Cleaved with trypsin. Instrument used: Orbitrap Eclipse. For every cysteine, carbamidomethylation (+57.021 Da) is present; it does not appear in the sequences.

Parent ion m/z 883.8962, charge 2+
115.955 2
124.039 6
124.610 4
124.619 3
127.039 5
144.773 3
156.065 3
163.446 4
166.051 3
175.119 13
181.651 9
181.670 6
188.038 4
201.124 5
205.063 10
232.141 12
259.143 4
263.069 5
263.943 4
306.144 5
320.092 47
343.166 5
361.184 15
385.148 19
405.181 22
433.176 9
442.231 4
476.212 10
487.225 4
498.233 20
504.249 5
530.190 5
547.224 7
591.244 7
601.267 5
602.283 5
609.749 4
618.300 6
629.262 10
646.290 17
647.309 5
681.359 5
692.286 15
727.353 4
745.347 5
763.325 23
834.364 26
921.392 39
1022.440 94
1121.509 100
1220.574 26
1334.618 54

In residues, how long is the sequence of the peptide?
The peptide has 17 residues.

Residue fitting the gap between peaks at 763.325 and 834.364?
Gap 71.039: alanine (A), residue mass 71.037.

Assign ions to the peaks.
175.119 [y1 +R], 232.141 [y2 +G], 361.184 [y3 +E], 476.212 [y4 +D], 591.244 [y5 +D], 692.286 [y6 +T], 763.325 [y7 +A], 834.364 [y8 +A], 921.392 [y9 +S], 1022.440 [y10 +T], 1121.509 [y11 +V], 1220.574 [y12 +V], 1334.618 [y13 +N], 205.063 [b2 +GM(+15.99)], 320.092 [b3 +D], 433.176 [b4 +I], 547.224 [b5 +N], 646.290 [b6 +V], 745.347 [b7 +V], 602.283 [y12-NH3++], 530.190 [b5-NH3], 629.262 [b6-NH3], 681.359 [b7-CH4SO], 727.353 [b7-H2O], 405.181 [a4], 201.124 [int. VT], 263.069 [int. M(+15.99)D], 442.231 [int. DINV]

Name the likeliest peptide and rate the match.
GM(+15.99)DINVVTSAATDDEGR
Confidence: 0.99

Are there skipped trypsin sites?
Zero missed sites.

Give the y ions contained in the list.
y1, y2, y3, y4, y5, y6, y7, y8, y9, y10, y11, y12 and y13.

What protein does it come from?
Large ribosomal subunit protein uL5 (rplE, P9WH83), residues 158 to 174.

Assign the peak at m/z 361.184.
That peak, m/z 361.184, is y3: the last 3 residues (EGR), charge 1+.